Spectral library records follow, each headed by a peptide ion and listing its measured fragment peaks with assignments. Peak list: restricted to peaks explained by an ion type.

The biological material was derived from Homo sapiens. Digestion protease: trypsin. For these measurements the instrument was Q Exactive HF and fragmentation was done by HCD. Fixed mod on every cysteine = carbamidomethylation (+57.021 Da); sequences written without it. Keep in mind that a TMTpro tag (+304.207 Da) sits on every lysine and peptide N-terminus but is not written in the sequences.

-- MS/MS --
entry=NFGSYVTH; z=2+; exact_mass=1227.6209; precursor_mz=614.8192
ProductMz | Relative | label
:-: | :-: | :-:
110.072 | 52 | immonium H
120.081 | 3 | immonium F
136.076 | 35 | immonium Y
156.077 | 100 | y1
201.123 | 3 | int VT
239.114 | 20 | y2-18
257.125 | 33 | y2
263.139 | 1 | int YV
305.215 | 4 | tag ion
356.193 | 3 | y3
419.258 | 15 | b1
538.332 | 4 | a2
566.327 | 8 | b2
623.348 | 11 | b3
682.386 | 7 | a4
692.369 | 14 | b4-18
710.380 | 37 | b4
845.449 | 19 | a5
855.432 | 8 | b5-18
873.444 | 29 | b5
944.519 | 3 | a6
972.514 | 9 | b6
1055.548 | 2 | b7-18
1073.557 | 3 | b7
How sure: confident

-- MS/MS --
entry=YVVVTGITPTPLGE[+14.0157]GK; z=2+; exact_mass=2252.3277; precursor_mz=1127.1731
ProductMz | Relative | label
:-: | :-: | :-:
305.215 | 21 | tag ion
440.284 | 19 | a1
451.321 | 24 | y1
468.278 | 86 | b1
508.342 | 41 | y2
539.352 | 12 | a2
567.347 | 88 | b2
638.423 | 8 | a3
651.401 | 15 | y3
666.416 | 100 | b3
708.422 | 47 | y4
737.490 | 6 | a4
765.485 | 65 | b4
821.508 | 4 | y5
848.522 | 5 | b5-18
866.533 | 27 | b5
905.544 | 11 | b6-18
918.560 | 92 | y6
923.554 | 34 | b6
1008.644 | 9 | a7
1019.610 | 7 | y7
1036.639 | 30 | b7
1098.650 | 5 | y8-18
1116.660 | 63 | y8
1119.677 | 4 | b8-18
1137.686 | 24 | b8
1217.709 | 30 | y9
1335.789 | 4 | b10
1387.813 | 12 | y11
1488.863 | 13 | y12
1587.933 | 6 | y13
How sure: probable

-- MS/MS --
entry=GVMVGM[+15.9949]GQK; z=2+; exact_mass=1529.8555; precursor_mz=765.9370
ProductMz | Relative | label
:-: | :-: | :-:
305.215 | 29 | tag ion
362.236 | 34 | b1
433.310 | 33 | a2
451.321 | 49 | y1
461.305 | 54 | b2
564.347 | 7 | a3
579.384 | 8 | y2
592.346 | 69 | b3
636.401 | 32 | y3
663.420 | 26 | a4
691.414 | 54 | b4
719.441 | 12 | y4-64
733.937 | 100 | precursor-64(2+)
748.441 | 21 | b5
776.461 | 55 | y5-64
831.475 | 13 | b6-64
840.458 | 14 | y5
875.529 | 19 | y6-64
888.498 | 5 | b7-64
1006.570 | 20 | y7-64
1016.554 | 12 | b8-64
How sure: confident

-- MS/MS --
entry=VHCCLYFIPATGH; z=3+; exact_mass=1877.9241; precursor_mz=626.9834
ProductMz | Relative | label
:-: | :-: | :-:
110.072 | 81 | immonium H
120.081 | 12 | immonium F
136.076 | 9 | immonium Y
141.102 | 7 | int PA-28
156.077 | 100 | y1
169.097 | 13 | int PA
195.088 | 9 | y2-18
213.099 | 49 | y2
270.145 | 8 | int PAT
271.175 | 18 | b2(2+)
305.215 | 8 | tag ion
314.146 | 36 | y3
321.069 | 9 | int CC
327.166 | 12 | int PATG
351.190 | 28 | b3(2+)
376.288 | 12 | a1
385.182 | 10 | y4
404.283 | 49 | b1
431.206 | 64 | b4(2+)
464.226 | 13 | y5-18
482.236 | 87 | y5
487.748 | 50 | b5(2+)
513.348 | 9 | a2
541.343 | 45 | b2
569.280 | 27 | b6(2+)
595.320 | 9 | y6
642.815 | 6 | b7(2+)
701.373 | 7 | b3
How sure: confident